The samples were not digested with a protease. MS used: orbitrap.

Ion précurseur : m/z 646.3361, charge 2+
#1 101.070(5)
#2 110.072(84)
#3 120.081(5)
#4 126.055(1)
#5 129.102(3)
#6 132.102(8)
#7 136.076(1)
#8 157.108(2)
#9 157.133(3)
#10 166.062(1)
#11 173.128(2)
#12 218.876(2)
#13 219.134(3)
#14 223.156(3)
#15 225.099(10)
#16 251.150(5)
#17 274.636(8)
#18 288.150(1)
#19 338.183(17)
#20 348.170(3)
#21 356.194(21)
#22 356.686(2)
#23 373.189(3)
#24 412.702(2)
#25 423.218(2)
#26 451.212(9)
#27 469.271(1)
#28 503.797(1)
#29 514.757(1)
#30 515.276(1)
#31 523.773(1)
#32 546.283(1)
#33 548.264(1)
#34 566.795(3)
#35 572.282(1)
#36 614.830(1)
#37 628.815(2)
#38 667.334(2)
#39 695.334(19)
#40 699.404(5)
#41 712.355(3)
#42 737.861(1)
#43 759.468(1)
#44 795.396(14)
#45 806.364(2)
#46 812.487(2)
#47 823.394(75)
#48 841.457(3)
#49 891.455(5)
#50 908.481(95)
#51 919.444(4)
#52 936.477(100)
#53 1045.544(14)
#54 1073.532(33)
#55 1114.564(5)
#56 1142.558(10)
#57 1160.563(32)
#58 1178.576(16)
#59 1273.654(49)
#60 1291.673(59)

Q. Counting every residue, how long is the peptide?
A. The peptide is 10 residues long.

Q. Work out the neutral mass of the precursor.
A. 1290.658 Da; that is (m/z − 1.00728) times 2.

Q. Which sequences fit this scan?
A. RMYPFQIHSI
Estimated probability: 99%

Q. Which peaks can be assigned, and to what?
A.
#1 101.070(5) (Q immonium)
#2 110.072(84) (H immonium)
#3 120.081(5) (F immonium)
#4 126.055(1) (none)
#5 129.102(3) (none)
#6 132.102(8) (y1)
#7 136.076(1) (Y immonium)
#8 157.108(2) (none)
#9 157.133(3) (none)
#10 166.062(1) (none)
#11 173.128(2) (none)
#12 218.876(2) (none)
#13 219.134(3) (y2)
#14 223.156(3) (int IH-CO)
#15 225.099(10) (int HS)
#16 251.150(5) (int IH)
#17 274.636(8) (none)
#18 288.150(1) (b2)
#19 338.183(17) (y3-H2O)
#20 348.170(3) (b5(2+))
#21 356.194(21) (y3)
#22 356.686(2) (none)
#23 373.189(3) (int PFQ)
#24 412.702(2) (none)
#25 423.218(2) (a3)
#26 451.212(9) (b3)
#27 469.271(1) (y4)
#28 503.797(1) (none)
#29 514.757(1) (none)
#30 515.276(1) (none)
#31 523.773(1) (none)
#32 546.283(1) (none)
#33 548.264(1) (b4)
#34 566.795(3) (none)
#35 572.282(1) (b9-NH3(2+))
#36 614.830(1) (none)
#37 628.815(2) (none)
#38 667.334(2) (a5)
#39 695.334(19) (b5)
#40 699.404(5) (none)
#41 712.355(3) (none)
#42 737.861(1) (none)
#43 759.468(1) (none)
#44 795.396(14) (a6)
#45 806.364(2) (b6-NH3)
#46 812.487(2) (none)
#47 823.394(75) (b6)
#48 841.457(3) (y7)
#49 891.455(5) (none)
#50 908.481(95) (a7)
#51 919.444(4) (b7-NH3)
#52 936.477(100) (b7)
#53 1045.544(14) (a8)
#54 1073.532(33) (b8)
#55 1114.564(5) (none)
#56 1142.558(10) (b9-H2O)
#57 1160.563(32) (b9)
#58 1178.576(16) (none)
#59 1273.654(49) (none)
#60 1291.673(59) (none)

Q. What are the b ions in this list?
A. b2, b3, b4, b5, b6, b7, b8 and b9.